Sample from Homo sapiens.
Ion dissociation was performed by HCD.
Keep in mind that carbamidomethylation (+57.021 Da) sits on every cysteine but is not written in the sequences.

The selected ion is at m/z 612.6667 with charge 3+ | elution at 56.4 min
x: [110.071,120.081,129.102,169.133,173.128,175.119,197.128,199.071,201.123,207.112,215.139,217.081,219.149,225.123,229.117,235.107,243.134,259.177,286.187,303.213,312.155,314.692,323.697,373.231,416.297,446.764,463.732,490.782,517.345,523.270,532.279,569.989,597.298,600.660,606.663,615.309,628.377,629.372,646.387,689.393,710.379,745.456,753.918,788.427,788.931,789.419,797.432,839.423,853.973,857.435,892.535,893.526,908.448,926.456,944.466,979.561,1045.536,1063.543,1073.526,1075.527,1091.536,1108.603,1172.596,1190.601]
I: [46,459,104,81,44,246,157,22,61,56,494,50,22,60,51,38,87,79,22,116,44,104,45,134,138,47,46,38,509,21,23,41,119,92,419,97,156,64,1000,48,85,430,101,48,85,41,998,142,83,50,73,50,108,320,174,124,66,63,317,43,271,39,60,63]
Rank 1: ELSERIESFVETLKR
Estimated probability: 0.99
Alternatives: -
Formula: C80H134N22O27 | Error: -0.3 ppm | Matched intensity: 89% | Measured neutral mass: 1834.978 Da
Assigned peaks:
- 120.081: imm(F)
- 173.128: int LS-28
- 175.119: y(1)
- 199.071: int SE-18
- 201.123: int LS
- 207.112: int SF-28
- 215.139: a(2)
- 217.081: int SE
- 225.123: b(2)-18
- 229.117: int VE
- 235.107: int SF
- 243.134: b(2)
- 259.177: y(4)(2+)
- 286.187: y(2)-17
- 303.213: y(2)
- 312.155: b(3)-18
- 314.692: y(5)-18(2+)
- 323.697: y(5)(2+)
- 373.231: y(6)(2+)
- 416.297: y(3)
- 446.764: y(7)(2+)
- 463.732: b(8)-18(2+)
- 517.345: y(4)
- 597.298: b(5)-18
- 606.663: prec-18(3+)
- 615.309: b(5)
- 628.377: y(5)-18
- 646.387: y(5)
- 689.393: y(11)(2+)
- 710.379: b(6)-18
- 745.456: y(6)
- 753.918: y(12)(2+)
- 788.427: y(13)-18(2+)
- 788.931: y(13)-18(2+) iso1
- 797.432: y(13)(2+)
- 839.423: b(7)-18
- 853.973: y(14)(2+)
- 857.435: b(7)
- 926.456: b(8)-18
- 944.466: b(8)
- 979.561: y(8)
- 1063.543: a(9)
- 1073.526: b(9)-18
- 1091.536: b(9)
- 1108.603: y(9)
- 1172.596: b(10)-18
- 1190.601: b(10)